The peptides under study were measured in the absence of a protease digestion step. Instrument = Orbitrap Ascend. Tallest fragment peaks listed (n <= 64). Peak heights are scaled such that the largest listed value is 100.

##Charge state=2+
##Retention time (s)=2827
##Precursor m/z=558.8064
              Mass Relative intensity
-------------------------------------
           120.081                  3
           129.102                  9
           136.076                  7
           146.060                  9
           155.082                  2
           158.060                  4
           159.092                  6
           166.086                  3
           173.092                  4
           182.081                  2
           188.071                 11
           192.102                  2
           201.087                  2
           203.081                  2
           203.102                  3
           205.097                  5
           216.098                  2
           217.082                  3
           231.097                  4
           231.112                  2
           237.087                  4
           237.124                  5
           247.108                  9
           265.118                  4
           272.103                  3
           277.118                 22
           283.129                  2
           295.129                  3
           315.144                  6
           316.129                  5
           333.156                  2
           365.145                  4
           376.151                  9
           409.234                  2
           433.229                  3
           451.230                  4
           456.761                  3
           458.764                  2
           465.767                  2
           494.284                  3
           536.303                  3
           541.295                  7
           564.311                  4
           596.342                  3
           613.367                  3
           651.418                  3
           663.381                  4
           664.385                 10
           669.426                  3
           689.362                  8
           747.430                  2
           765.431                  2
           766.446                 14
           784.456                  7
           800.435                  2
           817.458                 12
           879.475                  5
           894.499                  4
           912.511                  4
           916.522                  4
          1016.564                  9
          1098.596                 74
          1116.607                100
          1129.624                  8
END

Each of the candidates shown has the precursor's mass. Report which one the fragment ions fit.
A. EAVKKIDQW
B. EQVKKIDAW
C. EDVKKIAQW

A fits best. Matched b and y ion counts: 13 for A, 5 for B and 6 for C.

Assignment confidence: 99%
Labelled peaks: 1116.607 -> p; 766.446 -> b7-18; 817.458 -> y6; 689.362 -> y5; 784.456 -> b7; 315.144 -> y2-18; 159.092 -> Imm-W; 316.129 -> y2-17; 205.097 -> y1; 916.522 -> y7; 173.092 -> a2; 912.511 -> b8; 894.499 -> b8-18; 494.284 -> y8(2+); 651.418 -> b6-18; 669.426 -> b6; 456.761 -> b8(2+); 333.156 -> y2; 201.087 -> b2; 458.764 -> y7(2+); 409.234 -> y6(2+); 800.435 -> y6-17